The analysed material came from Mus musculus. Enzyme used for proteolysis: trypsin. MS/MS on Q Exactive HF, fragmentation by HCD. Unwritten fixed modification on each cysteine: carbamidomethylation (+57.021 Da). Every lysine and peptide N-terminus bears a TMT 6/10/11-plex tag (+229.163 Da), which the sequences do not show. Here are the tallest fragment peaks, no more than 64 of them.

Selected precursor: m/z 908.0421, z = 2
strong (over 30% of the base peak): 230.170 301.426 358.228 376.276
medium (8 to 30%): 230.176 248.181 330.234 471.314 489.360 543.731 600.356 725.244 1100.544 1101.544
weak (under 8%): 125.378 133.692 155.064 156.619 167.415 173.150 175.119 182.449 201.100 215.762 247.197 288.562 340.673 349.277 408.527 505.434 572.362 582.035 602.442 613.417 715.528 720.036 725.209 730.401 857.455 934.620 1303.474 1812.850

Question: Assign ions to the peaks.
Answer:
y1 376.276
y2 489.360
y3 602.442
y4 715.528
b1 358.228
b2 471.314
b3 600.356
b5 857.455
b7 1100.544
a1 330.234
a3 572.362
whole tag 230.170

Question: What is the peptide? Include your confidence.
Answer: QLEEQNELIIK
Posterior probability: 0.90
Runners-up: none found